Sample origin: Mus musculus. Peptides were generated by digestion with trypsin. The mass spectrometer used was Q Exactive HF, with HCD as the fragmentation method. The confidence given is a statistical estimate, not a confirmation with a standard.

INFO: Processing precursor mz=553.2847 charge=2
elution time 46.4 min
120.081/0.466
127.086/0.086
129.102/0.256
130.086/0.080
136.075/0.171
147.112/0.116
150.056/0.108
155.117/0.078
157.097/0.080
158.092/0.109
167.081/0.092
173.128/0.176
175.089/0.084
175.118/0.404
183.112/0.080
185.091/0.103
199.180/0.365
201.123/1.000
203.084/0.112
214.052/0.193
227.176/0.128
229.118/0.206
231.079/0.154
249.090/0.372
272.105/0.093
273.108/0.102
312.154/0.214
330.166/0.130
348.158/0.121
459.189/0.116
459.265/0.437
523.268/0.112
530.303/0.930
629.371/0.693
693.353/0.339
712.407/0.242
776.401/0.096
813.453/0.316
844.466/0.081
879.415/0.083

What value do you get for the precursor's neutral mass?
1104.555 Da = 2 × (m/z − 1.00728).

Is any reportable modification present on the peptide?
Yes. Modification(s): oxidation on M4.

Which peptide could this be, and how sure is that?
DITM(+15.99)VAGGLGR (confidence 0.99)

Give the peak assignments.
- 201.12: a2+
- 530.30: y6+
- 629.37: y7+
- 459.27: y5+
- 175.12: y1+
- 249.09: int TM(+15.99)
- 813.45: y9-CH4SO+
- 712.41: y8-CH4SO+
- 312.15: b3-H2O+
- 229.12: b2+
- 231.08: int TM(+15.99)-H2O
- 330.17: b3+
- 348.16: int TM(+15.99)V
- 459.19: b4-H2O+
- 158.09: y1-NH3+
- 776.40: y8+

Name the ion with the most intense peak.
The m/z 201.123 peak is a2+, meaning the first 2 residues (DI), charge 1+, minus CO.

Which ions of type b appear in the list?
b2 and b3.